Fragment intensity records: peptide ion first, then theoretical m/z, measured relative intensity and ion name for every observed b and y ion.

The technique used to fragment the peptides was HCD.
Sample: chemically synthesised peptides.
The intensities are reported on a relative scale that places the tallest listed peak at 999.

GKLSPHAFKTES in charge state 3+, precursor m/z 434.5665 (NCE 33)
106.050 [190] y1
186.124 [569] b2
235.092 [50] y2
299.208 [140] b3
306.155 [100] y5 2+
310.679 [260] b6 2+
336.140 [50] y3
346.198 [110] b7 2+
386.240 [140] b4
410.203 [959] y7 2+
419.732 [70] b8 2+
458.730 [999] y8 2+
464.235 [180] y4
483.293 [110] b5
483.780 [40] b9 2+
502.246 [200] y9 2+
558.788 [180] y10 2+
611.304 [220] y5
620.352 [40] b6
682.341 [390] y6
691.389 [20] b7
819.400 [180] y7
838.457 [30] b8
916.452 [100] y8

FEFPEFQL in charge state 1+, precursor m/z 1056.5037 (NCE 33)
132.102 [10] y1
260.160 [210] y2
277.118 [999] b2
407.229 [230] y3
424.187 [250] b3
521.239 [230] b4
536.271 [20] y4
633.324 [589] y5
650.282 [170] b5
780.393 [160] y6
797.350 [50] b6

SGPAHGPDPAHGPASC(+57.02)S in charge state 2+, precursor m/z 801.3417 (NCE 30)
242.114 [130] b3
266.081 [60] y2
313.151 [90] b4
353.113 [80] y3
450.210 [569] b5
507.231 [300] b6
512.733 [40] b11 2+
521.202 [280] y5
541.244 [120] b12 2+
578.224 [579] y6
625.289 [280] b14 2+
645.270 [330] y13 2+
668.805 [130] b15 2+
715.283 [390] y7
719.311 [969] b8
729.315 [290] y15 2+
748.820 [260] b16 2+
757.826 [150] y16 2+
883.373 [999] y9
887.401 [220] b10
1024.459 [470] b11
1081.481 [210] b12
1095.452 [270] y11
1152.474 [659] y12
1249.571 [50] b14
1289.533 [120] y13

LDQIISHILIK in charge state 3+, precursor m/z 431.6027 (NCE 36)
147.113 [999] y1
229.118 [418] b2
260.197 [581] y2
312.216 [163] y5 2+
355.732 [209] y6 2+
357.177 [534] b3
373.281 [558] y3
412.274 [116] y7 2+
470.261 [93] b4
486.365 [511] y4
623.424 [279] y5
710.456 [953] y6
807.436 [186] b7
823.540 [627] y7
920.520 [93] b8
936.624 [186] y8

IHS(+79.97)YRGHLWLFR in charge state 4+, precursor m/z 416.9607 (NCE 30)
175.119 [220] y1
218.139 [30] y3 2+
251.150 [140] b2
311.136 [20] b7 3+
322.187 [320] y2
367.721 [20] y5 2+
410.857 [20] b9 3+
416.565 [60] y9 3+
435.271 [999] y3
466.200 [190] b7 2+
517.917 [140] y11 3+
522.742 [30] b8 2+
621.351 [450] y4
624.343 [70] y9 2+
734.435 [80] y5
928.515 [20] y7
931.393 [20] b7

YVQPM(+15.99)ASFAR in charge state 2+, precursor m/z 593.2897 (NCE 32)
175.119 [60] y1
246.156 [40] y2
263.139 [310] b2
349.668 [50] y6 2+
391.198 [170] b3
393.224 [70] y3
398.195 [350] y7 2+
462.224 [20] y8 2+
480.257 [120] y4
551.294 [140] y5
698.329 [60] y6
795.382 [999] y7
923.440 [200] y8

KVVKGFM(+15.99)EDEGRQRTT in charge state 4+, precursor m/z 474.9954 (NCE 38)
120.066 [73] y1
221.113 [49] y2
228.171 [195] b2
327.239 [49] b3
359.701 [536] y6 2+
377.214 [73] y3
424.223 [999] y7 2+
481.736 [244] y8 2+
505.273 [122] y4
524.247 [366] y13 3+
546.257 [390] y9 2+
557.270 [122] y14 3+
590.289 [49] b10 2+
619.775 [146] y10 2+
693.309 [73] y11 2+
721.820 [682] y12 2+
785.868 [244] y13 2+
835.402 [49] y14 2+
847.438 [49] y7

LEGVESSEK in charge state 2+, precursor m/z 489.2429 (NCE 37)
147.113 [160] y1
243.134 [340] b2
276.155 [150] y2
300.155 [140] b3
363.187 [270] y3
450.219 [490] y4
579.262 [330] y5
678.330 [80] y6
735.352 [999] y7
864.395 [370] y8

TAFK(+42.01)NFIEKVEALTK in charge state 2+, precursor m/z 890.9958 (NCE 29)
147.113 [110] y1
173.092 [100] b2
248.160 [679] y2
361.245 [140] y3
432.282 [330] y4
490.266 [130] b4
561.324 [250] y5
731.419 [549] y12 2+
751.377 [150] b6
788.488 [250] y7
804.953 [999] y13 2+
840.472 [280] y14 2+
917.530 [340] y8
1030.614 [430] y9
1177.683 [340] y10
1291.726 [709] y11
1349.710 [120] b11
1420.747 [110] b12
1461.831 [100] y12

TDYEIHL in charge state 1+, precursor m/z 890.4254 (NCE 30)
217.082 [70] b2
269.161 [999] y2
380.145 [180] b3
382.245 [190] y3
509.188 [410] b4
511.287 [30] y4
622.272 [90] b5
674.351 [100] y5
759.331 [170] b6

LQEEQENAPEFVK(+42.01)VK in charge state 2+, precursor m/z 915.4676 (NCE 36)
147.113 [150] y1
242.150 [819] b2
246.181 [200] y2
371.193 [320] b3
416.287 [999] y3
444.763 [40] y7 2+
500.235 [80] b4
515.355 [330] y4
628.294 [30] b5
662.424 [330] y5
757.336 [20] b6
791.466 [80] y6
888.519 [939] y7
942.416 [40] b8
959.556 [240] y8
1073.599 [160] y9
1202.642 [90] y10
1330.700 [40] y11
1459.743 [30] y12
1588.785 [30] y13